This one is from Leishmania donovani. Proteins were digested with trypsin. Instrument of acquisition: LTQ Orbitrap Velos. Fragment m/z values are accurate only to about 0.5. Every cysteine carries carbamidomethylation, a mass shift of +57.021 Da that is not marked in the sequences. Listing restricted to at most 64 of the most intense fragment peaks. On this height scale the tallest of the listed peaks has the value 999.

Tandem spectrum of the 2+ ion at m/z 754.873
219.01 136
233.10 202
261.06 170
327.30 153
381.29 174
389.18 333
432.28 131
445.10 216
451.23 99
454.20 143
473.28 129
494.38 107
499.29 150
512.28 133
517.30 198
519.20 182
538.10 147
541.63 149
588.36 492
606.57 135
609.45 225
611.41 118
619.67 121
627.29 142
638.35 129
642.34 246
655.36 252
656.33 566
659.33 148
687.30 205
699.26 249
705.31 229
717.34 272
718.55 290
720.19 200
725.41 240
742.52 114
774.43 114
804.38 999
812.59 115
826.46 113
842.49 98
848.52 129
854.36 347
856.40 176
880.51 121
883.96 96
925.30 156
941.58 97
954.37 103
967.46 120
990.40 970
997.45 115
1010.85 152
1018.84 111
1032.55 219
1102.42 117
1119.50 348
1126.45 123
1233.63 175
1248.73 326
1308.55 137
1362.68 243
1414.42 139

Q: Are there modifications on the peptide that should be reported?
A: No modification to report.

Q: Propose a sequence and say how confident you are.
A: FLEEWSEAQIEK (prob. 99%)

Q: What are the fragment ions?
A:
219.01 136 unassigned
233.10 202 a_2
261.06 170 b_2
327.30 153 unassigned
381.29 174 unassigned
389.18 333 y_3
432.28 131 unassigned
445.10 216 unassigned
451.23 99 unassigned
454.20 143 unassigned
473.28 129 unassigned
494.38 107 unassigned
499.29 150 y_4-H2O
512.28 133 unassigned
517.30 198 y_4
519.20 182 b_4
538.10 147 unassigned
541.63 149 unassigned
588.36 492 y_5
606.57 135 unassigned
609.45 225 unassigned
611.41 118 unassigned
619.67 121 unassigned
627.29 142 unassigned
638.35 129 unassigned
642.34 246 unassigned
655.36 252 unassigned
656.33 566 unassigned
659.33 148 unassigned
687.30 205 b_5-H2O
699.26 249 unassigned
705.31 229 b_5
717.34 272 y_6
718.55 290 unassigned
720.19 200 unassigned
725.41 240 unassigned
742.52 114 unassigned
774.43 114 unassigned
804.38 999 y_7
812.59 115 unassigned
826.46 113 unassigned
842.49 98 unassigned
848.52 129 unassigned
854.36 347 unassigned
856.40 176 unassigned
880.51 121 unassigned
883.96 96 unassigned
925.30 156 unassigned
941.58 97 unassigned
954.37 103 unassigned
967.46 120 unassigned
990.40 970 y_8
997.45 115 unassigned
1010.85 152 unassigned
1018.84 111 unassigned
1032.55 219 unassigned
1102.42 117 b_9-H2O
1119.50 348 y_9
1126.45 123 unassigned
1233.63 175 b_10
1248.73 326 y_10
1308.55 137 unassigned
1362.68 243 b_11
1414.42 139 unassigned

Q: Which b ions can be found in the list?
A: b2, b4, b5, b10 and b11.

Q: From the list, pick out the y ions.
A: y3, y4, y5, y6, y7, y8, y9 and y10.

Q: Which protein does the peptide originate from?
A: glycine--tRNA ligase (LdCL_360047300, A0A3Q8IPA6), residues 112 to 123; it is shared, with other genes numbering 2.